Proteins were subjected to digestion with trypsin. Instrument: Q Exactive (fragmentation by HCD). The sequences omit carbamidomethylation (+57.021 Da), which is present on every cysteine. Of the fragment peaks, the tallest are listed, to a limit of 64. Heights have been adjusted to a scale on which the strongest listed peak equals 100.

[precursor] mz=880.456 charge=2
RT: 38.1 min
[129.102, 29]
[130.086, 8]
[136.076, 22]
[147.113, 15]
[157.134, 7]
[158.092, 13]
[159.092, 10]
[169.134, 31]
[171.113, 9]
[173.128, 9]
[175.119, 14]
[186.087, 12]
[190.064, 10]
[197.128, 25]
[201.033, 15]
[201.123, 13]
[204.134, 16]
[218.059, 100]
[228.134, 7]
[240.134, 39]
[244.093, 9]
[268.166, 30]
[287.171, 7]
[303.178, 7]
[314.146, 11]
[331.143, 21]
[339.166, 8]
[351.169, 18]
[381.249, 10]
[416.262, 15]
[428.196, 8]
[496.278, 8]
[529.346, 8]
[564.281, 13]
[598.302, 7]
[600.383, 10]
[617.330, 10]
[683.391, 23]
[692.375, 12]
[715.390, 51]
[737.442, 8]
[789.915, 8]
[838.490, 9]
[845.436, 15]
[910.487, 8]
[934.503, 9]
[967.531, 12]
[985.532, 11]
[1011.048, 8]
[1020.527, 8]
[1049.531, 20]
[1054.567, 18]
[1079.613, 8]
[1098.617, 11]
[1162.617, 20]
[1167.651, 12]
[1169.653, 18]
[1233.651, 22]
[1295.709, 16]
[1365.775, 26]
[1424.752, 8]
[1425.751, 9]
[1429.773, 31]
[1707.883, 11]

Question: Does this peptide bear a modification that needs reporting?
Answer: Yes, oxidation on M14.

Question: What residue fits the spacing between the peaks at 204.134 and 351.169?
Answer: They sit 147.035 apart, and that matches methionine (M) with oxidation (residue mass 147.035).

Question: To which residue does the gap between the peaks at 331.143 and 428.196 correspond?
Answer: The distance between the peaks is 97.053, which fits the residue mass of proline (P), 97.053.

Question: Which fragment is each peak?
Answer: 147.113: y1; 204.134: y2; 351.169: y3; 564.281: y5; 692.375: y6; 934.503: y8; 1049.531: y9; 1162.617: y10; 1233.651: y11; 617.330: y11^2; 1429.773: y13; 715.390: y13^2; 218.059: b2; 331.143: b3; 428.196: b4; 598.302: b6; 129.102: y1-H2O; 130.086: y1-NH3; 287.171: y3-CH4SO; 985.532: y9-CH4SO; 1098.617: y10-CH4SO; 1169.653: y11-CH4SO; 1365.775: y13-CH4SO; 683.391: y13-CH4SO^2; 190.064: a2; 268.166: int PVA; 381.249: int LPVA; 496.278: int PVALD

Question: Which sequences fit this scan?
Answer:
1) GCLPVALDELKNVM[Oxidation]GK - 0.99